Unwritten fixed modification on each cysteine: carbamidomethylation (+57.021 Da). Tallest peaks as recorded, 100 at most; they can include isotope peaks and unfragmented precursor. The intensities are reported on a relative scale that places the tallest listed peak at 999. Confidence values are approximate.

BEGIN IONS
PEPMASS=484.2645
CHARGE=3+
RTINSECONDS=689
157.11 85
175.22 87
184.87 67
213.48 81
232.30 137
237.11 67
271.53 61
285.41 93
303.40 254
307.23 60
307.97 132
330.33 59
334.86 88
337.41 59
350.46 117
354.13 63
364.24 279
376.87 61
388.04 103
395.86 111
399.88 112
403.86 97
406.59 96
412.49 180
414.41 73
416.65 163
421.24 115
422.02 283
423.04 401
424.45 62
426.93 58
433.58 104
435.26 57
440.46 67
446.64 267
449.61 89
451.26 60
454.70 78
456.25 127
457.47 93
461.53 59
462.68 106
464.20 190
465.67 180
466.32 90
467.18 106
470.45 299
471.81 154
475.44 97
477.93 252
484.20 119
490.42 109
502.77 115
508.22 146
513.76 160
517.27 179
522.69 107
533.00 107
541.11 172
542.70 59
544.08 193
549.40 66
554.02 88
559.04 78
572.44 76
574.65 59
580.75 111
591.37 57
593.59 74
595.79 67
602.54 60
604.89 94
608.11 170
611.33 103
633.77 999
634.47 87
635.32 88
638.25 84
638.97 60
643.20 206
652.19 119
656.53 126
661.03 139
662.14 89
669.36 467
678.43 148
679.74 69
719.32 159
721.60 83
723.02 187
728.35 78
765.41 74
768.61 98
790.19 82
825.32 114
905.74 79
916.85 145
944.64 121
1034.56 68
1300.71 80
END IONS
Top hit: LAGQHVIADQDKR
How sure: 99%
Modified residues: none
Calculated mass: 1449.7688 Da
Bond coverage: 8 of 12
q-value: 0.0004
Protein: Glycine--tRNA ligase beta subunit (glyS, A0A2T5IKB5)
Species: Trichococcus patagoniensis
Observed mass: 1449.772 Da
Order not shown by the fragments: G3-H5, V6-I7, D9-Q10
Ions assigned: {"157.11": "a2 or y1-H2O", "175.22": "y1", "395.86": "b8++", "414.41": "y7-H2O++", "423.04": "y11+++ or y7++", "517.27": "b10++", "574.65": "b11++", "633.77": "y11++", "638.97": "b12++", "669.36": "y12++", "719.32": "b7", "944.64": "y8"}

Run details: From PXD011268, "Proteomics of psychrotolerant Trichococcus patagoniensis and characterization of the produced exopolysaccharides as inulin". This one is from Trichococcus patagoniensis. The sample: strain: DSM 18806T; material: cells; treatment: growth at 30 °C; extract: French press lysate, in-gel tryptic digest; fraction: gel slice a. Protease: trypsin. MS2 spectra: CID, acquired on LTQ Orbitrap. Fragment tolerance: 0.5 m/z.